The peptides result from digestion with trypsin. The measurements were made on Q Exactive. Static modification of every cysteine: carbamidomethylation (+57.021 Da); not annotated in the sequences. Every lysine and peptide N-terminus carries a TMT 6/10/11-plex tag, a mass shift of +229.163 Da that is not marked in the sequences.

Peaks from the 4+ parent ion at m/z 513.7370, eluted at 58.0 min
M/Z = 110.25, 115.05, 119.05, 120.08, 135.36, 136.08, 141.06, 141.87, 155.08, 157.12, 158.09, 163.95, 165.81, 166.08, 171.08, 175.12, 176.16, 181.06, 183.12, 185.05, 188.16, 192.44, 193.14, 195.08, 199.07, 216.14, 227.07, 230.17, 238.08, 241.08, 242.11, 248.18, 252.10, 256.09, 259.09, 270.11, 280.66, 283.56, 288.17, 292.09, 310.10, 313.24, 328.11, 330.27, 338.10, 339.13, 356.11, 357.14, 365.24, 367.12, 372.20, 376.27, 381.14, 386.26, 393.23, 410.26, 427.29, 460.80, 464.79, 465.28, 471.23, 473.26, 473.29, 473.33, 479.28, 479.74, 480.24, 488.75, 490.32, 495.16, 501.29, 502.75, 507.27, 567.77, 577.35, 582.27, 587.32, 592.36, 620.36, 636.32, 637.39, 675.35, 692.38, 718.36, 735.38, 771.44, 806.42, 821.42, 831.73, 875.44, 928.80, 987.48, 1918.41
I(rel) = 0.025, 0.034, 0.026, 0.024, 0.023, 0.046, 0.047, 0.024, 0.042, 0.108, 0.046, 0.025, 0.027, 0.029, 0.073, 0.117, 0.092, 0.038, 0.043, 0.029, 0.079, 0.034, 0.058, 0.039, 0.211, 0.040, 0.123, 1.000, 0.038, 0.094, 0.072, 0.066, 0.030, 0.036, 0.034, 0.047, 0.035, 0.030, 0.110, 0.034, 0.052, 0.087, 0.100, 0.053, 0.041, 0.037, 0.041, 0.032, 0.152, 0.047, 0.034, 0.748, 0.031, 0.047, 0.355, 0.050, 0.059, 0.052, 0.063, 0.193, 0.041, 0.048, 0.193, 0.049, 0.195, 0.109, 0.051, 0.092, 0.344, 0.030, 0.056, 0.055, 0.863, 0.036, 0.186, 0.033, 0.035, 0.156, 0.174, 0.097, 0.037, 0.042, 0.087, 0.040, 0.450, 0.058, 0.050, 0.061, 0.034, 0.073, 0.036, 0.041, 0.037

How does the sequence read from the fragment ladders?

For the precursor at m/z 513.7370 in charge state 4+, the neutral mass is 2050.919 Da.

y series (read from the C-terminus; start 19.018, water plus a proton):
y1 376.27: +357.25 = K(+229.16)
y2 490.32: +114.05 = N
y3 577.35: +87.03 = S
y4 692.38: +115.03 = D
y5 821.42: +129.04 = E
The last y ion falls 1230.51 short of MH+, which corresponds to a gap, not read here

b series read N-terminus first; origin at a proton (1.007):
b1 393.23: +392.22 = Y with the terminal +229.16
b2 507.27: +114.04 = N
b3 620.36: +113.09 = L/I
b4 735.38: +115.02 = D
b5 806.42: +71.04 = A

Across the two ladders, b 806.42 to the complement of y 821.42: 425.09 = a gap, not read here

So far the sequence reads YNLDA[425.09]EDSNK, with masses in place of the unread parts. Read L as L or I.

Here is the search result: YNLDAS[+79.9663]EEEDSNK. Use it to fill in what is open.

425.09 = S[+79.9663]EE (calculated 425.084)
Total: 2050.914 Da calculated, 2050.919 Da from the precursor.

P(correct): 0.99
Fragment annotation:
376.27 → y1 +K
490.32 → y2 +N
577.35 → y3 +S
692.38 → y4 +D
821.42 → y5 +E
393.23 → b1 +Y
507.27 → b2 +N
620.36 → b3 +L
735.38 → b4 +D
806.42 → b5 +A
473.29 → y2-NH3
280.66 → y3-NH3 2+
675.35 → y4-NH3
718.36 → b4-NH3
875.44 → b6-H3PO4
365.24 → a1
479.28 → a2
592.36 → a3
241.08 → internal EE-H2O
259.09 → internal EE
136.08 → imm Y
230.17 → intact tag